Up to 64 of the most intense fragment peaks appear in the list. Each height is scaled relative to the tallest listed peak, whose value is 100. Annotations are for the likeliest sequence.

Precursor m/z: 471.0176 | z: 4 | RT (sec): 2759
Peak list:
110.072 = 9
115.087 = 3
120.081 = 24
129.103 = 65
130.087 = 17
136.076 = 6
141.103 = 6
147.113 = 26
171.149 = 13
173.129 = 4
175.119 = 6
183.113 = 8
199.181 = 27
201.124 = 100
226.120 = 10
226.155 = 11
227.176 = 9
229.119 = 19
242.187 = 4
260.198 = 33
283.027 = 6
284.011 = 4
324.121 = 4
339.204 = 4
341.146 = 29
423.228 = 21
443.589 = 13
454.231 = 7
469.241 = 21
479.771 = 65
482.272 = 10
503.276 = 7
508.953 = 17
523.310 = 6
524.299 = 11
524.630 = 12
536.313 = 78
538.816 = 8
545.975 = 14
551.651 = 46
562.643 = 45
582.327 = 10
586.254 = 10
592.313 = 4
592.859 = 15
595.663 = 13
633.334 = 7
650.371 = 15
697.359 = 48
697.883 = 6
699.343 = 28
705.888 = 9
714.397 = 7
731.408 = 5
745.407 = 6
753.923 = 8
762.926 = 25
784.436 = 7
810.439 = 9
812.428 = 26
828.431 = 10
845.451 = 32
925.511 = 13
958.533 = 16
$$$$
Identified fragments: y1-H2O at 129.103 | y1-NH3 at 130.087 | y1 at 147.113 | internal LL-CO at 199.181 | a2 at 201.124 | internal PQ at 226.120 | internal KP at 226.155 | internal LL at 227.176 | b2 at 229.119 | y2-H2O at 242.187 | y2 at 260.198 | b3-H2O at 339.204 | internal PQN[Deamidated] at 341.146 | y7 2+ at 423.228 | internal PQN[Deamidated]L at 454.231 | internal KPQN[Deamidated] at 469.241 | y8 2+ at 479.771 | y13 3+ at 508.953 | y9 2+ at 536.313 | y14 3+ at 551.651 | b5 at 582.327 | y10 2+ at 592.859 | y11 2+ at 650.371 | b6 at 697.359 | y12-NH3 2+ at 705.888 | y12 2+ at 714.397 | y6 at 731.408 | y13-H2O 2+ at 753.923 | y13 2+ at 762.926 | b7 at 810.439 | y7-NH3 at 828.431 | y7 at 845.451 | y8 at 958.533
Top hit: DLKPQN[Deamidated]LLINERGELK (prob. 99%)
Mods: deamidation on N6
Molecular formula: C82H141N23O27
Error: +2.4 ppm
Measured neutral mass: 1880.041 Da
Residues the ladder does not order: D1-L2, E11-E14

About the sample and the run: Organism(s): Homo sapiens. The digest was prepared with trypsin. MS2 fragmentation method: HCD.